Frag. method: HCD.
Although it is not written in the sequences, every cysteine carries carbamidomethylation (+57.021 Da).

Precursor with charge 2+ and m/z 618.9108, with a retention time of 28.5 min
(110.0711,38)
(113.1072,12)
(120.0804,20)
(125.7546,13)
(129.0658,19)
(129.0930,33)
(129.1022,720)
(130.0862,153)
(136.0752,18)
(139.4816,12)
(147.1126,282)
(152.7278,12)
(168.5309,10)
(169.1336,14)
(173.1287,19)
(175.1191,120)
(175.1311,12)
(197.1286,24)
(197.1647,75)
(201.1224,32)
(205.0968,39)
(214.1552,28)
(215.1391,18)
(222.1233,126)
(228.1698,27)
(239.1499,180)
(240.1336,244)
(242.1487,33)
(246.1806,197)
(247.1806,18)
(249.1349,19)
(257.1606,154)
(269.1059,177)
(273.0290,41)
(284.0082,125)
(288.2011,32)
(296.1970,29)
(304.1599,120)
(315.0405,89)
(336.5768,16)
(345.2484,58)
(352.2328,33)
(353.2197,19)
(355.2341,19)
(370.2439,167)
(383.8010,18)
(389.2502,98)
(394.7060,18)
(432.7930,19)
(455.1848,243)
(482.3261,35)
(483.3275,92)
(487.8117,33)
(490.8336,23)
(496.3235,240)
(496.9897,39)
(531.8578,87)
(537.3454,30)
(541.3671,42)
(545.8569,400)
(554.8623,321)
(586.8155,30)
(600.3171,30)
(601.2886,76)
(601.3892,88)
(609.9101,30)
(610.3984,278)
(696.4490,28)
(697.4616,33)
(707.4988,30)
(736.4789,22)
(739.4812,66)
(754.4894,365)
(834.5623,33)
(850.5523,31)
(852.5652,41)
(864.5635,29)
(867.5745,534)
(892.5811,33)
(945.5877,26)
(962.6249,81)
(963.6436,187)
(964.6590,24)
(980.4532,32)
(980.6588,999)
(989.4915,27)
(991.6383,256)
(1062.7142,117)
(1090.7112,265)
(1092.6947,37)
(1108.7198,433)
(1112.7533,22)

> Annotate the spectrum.
147.1126 is y1 +K, 246.1806 is y2 +V, 345.2484 is y3 +V, 541.3671 is y5 +PV, 754.4894 is y7 +GR, 867.5745 is y8 +I, 980.6588 is y9 +I, 490.8336 is y9^2, 1108.7198 is y10 +Q, 554.8623 is y10^2, 257.1606 is b2 +KQ, 370.2439 is b3 +I, 483.3275 is b4 +I, 696.4490 is b6 +GR, 991.6383 is b9 +PVV, 496.3235 is b9^2, 1090.7112 is b10 +V, 545.8569 is b10^2, 129.1022 is y1-H2O, 130.0862 is y1-NH3, 228.1698 is y2-H2O, 850.5523 is y8-NH3, 239.1499 is b2-H2O, 240.1336 is b2-NH3, 352.2328 is b3-H2O, 353.2197 is b3-NH3, 487.8117 is b9-NH3^2, 537.3454 is b10-NH3^2, 963.6436 is a9, 1062.7142 is a10, 609.9101 is p-H2O^2, 610.3984 is p-NH3^2, 169.1336 is internal-PV-CO, 197.1286 is internal-PV, 214.1552 is internal-QI-CO, 242.1487 is internal-QI, 296.1970 is internal-PVV, 355.2341 is internal-QII

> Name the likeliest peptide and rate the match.
1. KQIIGRPVVVK, high, 99%

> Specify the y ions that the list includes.
y1, y2, y3, y5, y7, y8, y9 and y10.

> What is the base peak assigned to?
The ion at m/z 980.6588 is y9, corresponding to the last 9 residues (IIGRPVVVK), charge 1+.

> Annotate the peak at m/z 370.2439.
For m/z 370.2439, the assignment is b3: the first 3 residues (KQI), charge 1+.

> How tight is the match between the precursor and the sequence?
Calculation gives m/z 618.9112, hence an error of -0.6 ppm.